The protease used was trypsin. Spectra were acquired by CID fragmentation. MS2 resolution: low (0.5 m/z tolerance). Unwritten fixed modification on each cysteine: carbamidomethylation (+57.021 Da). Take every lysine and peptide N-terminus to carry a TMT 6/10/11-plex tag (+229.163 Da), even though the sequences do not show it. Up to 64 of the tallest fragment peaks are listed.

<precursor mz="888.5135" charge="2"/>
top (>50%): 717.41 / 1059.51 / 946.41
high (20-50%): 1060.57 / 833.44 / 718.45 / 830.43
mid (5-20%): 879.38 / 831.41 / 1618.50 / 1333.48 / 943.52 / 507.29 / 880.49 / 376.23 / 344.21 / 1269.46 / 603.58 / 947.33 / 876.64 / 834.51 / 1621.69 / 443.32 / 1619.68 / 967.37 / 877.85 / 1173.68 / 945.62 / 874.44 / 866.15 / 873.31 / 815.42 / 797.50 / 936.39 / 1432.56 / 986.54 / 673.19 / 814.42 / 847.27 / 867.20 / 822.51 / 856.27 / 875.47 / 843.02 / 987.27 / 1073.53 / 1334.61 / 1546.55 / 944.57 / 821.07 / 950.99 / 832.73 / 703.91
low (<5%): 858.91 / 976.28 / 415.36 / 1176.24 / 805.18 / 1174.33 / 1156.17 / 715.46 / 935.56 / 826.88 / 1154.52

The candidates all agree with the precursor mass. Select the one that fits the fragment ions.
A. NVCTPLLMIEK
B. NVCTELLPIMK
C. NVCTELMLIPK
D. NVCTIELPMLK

(B)

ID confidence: very high, 99%
Labelled peaks:
ion	m/z
y1	376.23
y2	507.29
y4	717.41
y5	830.43
y6	943.52
y8	1173.68
y9	1333.48
b1	344.21
b2	443.32
b5	833.44
b6	946.41
b7	1059.51
b9	1269.46
b5-H2O	815.42
a2	415.36
precursor-H2O++	879.38
y4 isotope	718.45
b5 isotope	834.51
y6 isotope	944.57
b6 isotope	947.33
b7 isotope	1060.57
y9 isotope	1334.61